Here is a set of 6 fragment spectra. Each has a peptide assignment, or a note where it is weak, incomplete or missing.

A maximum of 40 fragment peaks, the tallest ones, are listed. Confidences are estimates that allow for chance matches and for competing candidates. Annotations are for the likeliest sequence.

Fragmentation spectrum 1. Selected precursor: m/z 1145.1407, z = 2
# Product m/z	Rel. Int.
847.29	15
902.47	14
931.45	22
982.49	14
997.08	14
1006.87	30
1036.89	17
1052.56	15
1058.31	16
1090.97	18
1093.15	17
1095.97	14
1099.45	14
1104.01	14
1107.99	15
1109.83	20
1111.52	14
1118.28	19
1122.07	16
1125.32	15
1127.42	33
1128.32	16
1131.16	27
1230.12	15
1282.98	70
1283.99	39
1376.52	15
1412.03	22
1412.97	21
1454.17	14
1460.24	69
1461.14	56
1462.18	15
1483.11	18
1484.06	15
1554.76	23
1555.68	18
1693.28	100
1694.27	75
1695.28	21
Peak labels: 1282.98 [y11], 1412.03 [y12], 1483.11 [y13], 1693.28 [y15], 847.29 [y15(2+)], 1006.87 [b10], 1104.01 [b11], 1283.99 [y11+i], 1412.97 [y12+i], 1484.06 [y13+i], 1694.27 [y15+i]
Ranking:
#1 SPLLGQPLAEPWAELLVQAQK with an M+1 precursor	long shot, 30%

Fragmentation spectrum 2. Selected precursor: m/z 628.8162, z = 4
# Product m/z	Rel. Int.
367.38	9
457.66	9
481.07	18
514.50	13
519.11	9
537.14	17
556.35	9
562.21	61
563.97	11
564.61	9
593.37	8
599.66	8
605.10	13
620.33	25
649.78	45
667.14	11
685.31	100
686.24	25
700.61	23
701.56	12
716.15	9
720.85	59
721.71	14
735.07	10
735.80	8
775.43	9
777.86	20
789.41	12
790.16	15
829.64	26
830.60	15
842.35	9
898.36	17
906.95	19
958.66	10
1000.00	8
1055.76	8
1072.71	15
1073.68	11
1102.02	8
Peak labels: 367.38 [y3], 514.50 [y4], 700.61 [y5], 829.64 [y6], 958.66 [y7], 563.97 [b11(2+)], 649.78 [b14(2+)], 685.31 [b15(2+)], 720.85 [b16(2+)], 481.07 [b16(3+)], 562.21 [b18(3+)], 1102.02 [b22(2+)], 898.36 [b19-H2O(2+)], 701.56 [y5+i], 830.60 [y6+i]
Ranking:
#1 HGIVVTAHTPLGGGAAN[+0.9840]EEWFGYK	likely, 75%
#2 HGIVVTAHTPLGGGAANEEWFGYK with an M+1 precursor	long shot, 15%
A deamidated peptide is hard to tell from a heavier isotope of the unmodified one.

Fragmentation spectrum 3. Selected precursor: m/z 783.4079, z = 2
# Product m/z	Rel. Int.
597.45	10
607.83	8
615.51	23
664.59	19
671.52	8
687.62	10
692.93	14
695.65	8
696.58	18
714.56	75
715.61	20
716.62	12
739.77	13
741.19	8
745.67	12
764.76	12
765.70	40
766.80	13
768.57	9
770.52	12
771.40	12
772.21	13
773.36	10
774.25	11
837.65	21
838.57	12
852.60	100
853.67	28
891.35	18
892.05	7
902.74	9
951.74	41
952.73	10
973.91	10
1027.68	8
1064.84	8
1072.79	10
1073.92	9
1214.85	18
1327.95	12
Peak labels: 664.59 [y7], 765.70 [y8], 852.60 [y9], 951.74 [y10], 1064.84 [y11], 615.51 [b6], 714.56 [b7], 902.74 [b9], 1072.79 [b11], 1214.85 [b13], 1327.95 [b14], 597.45 [b6-H2O], 696.58 [b7-H2O], 715.61 [b7+i], 766.80 [y8+i], 853.67 [y9+i], 952.73 [y10+i]
Ranking:
#1 ETAEALVSTGLAALGY	near certain, 99%
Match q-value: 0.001

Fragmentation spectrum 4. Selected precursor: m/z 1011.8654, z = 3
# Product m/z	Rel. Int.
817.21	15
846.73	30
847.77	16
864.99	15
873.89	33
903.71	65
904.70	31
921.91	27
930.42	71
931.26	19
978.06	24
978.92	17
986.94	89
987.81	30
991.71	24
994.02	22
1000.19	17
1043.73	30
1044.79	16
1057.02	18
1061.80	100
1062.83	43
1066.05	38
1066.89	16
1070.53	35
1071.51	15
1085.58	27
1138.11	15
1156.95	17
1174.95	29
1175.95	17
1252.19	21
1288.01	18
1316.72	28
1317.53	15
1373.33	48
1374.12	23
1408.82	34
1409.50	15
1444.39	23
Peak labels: 846.73 [y8], 903.71 [y9], 1061.80 [y11], 1174.95 [y12], 1288.01 [y13], 1066.05 [b21(2+)], 1373.33 [b27(2+)], 1408.82 [b28(2+)], 1043.73 [y11-H2O], 991.71 [b10-NH3], 921.91 [b18-H2O(2+)], 1444.39 [b29(2+) or y28-H2O(2+)], 847.77 [y8+i], 904.70 [y9+i], 1062.83 [y11+i], 1175.95 [y12+i]
Ranking:
#1 GAYILSDNSSGN[+0.9840]KPDLILIGTGSEVEIAAK	likely, 75%
#2 GAYILSDN[+0.9840]SSGNKPDLILIGTGSEVEIAAK	long shot, 5%
Positional isomers that this scan does not fully resolve.

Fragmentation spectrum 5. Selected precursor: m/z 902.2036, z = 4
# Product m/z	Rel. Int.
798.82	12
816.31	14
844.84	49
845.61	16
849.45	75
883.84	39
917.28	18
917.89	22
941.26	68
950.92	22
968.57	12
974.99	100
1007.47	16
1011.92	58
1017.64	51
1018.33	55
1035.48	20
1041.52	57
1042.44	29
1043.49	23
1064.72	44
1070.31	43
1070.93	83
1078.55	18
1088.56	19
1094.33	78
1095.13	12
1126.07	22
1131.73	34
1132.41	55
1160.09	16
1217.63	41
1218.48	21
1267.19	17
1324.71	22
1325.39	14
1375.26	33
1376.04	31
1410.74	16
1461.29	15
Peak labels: no ion series assigned
Ranking: no confident match

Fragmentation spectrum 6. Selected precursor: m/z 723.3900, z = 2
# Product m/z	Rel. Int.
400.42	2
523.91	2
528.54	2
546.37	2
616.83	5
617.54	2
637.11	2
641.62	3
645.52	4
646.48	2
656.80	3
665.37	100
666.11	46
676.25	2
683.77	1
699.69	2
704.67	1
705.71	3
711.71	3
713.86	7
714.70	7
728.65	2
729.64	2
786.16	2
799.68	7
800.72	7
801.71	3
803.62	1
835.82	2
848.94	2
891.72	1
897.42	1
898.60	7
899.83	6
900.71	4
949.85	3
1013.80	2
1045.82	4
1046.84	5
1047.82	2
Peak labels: 400.42 [y3], 528.54 [y4], 641.62 [y5], 728.65 [y6], 799.68 [y7], 1045.82 [y9], 665.37 [y12(2+)], 645.52 [b6], 898.60 [b9-H2O]
Ranking:
#1 DPGEFVASLQKPR with an M+2 precursor	very likely, 95%
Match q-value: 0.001

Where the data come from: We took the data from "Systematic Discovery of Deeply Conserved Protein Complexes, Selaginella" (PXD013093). Organism of origin: Selaginella moellendorffii. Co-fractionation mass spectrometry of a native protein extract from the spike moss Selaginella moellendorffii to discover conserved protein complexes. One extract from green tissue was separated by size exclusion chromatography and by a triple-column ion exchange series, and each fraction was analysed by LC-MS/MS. Digestion of the proteins employed trypsin. The mass spectrometer was Orbitrap Fusion Lumos. Expect fragment mass errors of up to 0.5 m/z.